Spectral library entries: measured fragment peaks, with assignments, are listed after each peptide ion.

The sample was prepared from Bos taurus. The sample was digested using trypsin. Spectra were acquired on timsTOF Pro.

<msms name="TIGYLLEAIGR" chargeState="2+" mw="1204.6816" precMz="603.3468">
<mz>232.141 272.160 345.224 360.229 407.229 416.267 417.210 417.260 435.227 437.280 497.309 502.781 504.298 515.325 517.788 520.308 545.305 547.308 572.324 573.336 594.729 594.839 594.860 621.382 634.025 643.386 658.384 659.368 693.378 702.418 706.671 733.108 771.472 775.456 790.404 846.538 934.541 991.557 1161.555 1204.734</mz>
<intensity>3 5 3 2 8 5 3 2 4 2 3 5 4 2 3 3 21 12 5 8 3 5 3 3 3 5 43 4 3 3 5 3 40 4 3 3 8 100 3 7</intensity>
<ion>"y2" "b3" "y3" "" "a4" "y4" "b4-H2O" "" "b4" "" "" "" "" "" "" "" "y5" "" "" "" "" "p-NH3++" "" "" "" "b6-H2O" "y6" "" "" "" "" "" "y7" "" "" "" "y8" "y9" "" ""</ion>
</msms>
Chance of being right: 99%

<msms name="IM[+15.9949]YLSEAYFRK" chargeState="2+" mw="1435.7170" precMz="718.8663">
<mz>261.129 424.188 424.200 425.197 613.353 630.321 645.806 662.323 662.819 684.378 686.867 813.422 900.454 1013.536 1175.612 1176.594 1330.688 1372.726 1418.675 1436.724</mz>
<intensity>3 3 2 1 3 3 2 2 3 3 13 1 6 3 2 6 1 24 1 100</intensity>
<ion>"b2" "b3" "" "" "y4" "y10-CH4SO++" "b10++" "y10++" "" "y5" "p-CH4SO++" "y6" "y7" "y8" "" "y9" "" "" "" "p"</ion>
</msms>
Chance of being right: 99%

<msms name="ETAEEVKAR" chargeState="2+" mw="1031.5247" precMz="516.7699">
<mz>246.161 266.116 330.129 366.206 366.713 374.253 401.724 413.162 432.180 443.740 473.320 498.762 508.013 542.207 584.344 602.341 602.366 713.387 731.404 802.444 903.481 903.494 951.497 996.511 1014.521 1032.531</mz>
<intensity>2 1 2 1 1 6 9 1 1 2 14 5 1 5 2 1 13 1 16 19 2 16 2 9 74 100</intensity>
<ion>"y2" "" "internal AEE" "y6++" "" "y3" "y7++" "b4-H2O" "" "y8-NH3++" "y4" "" "" "b5-H2O" "y5-H2O" "" "y5" "y6-H2O" "y6" "y7" "" "y8" "" "" "" "p"</ion>
</msms>
Chance of being right: 99%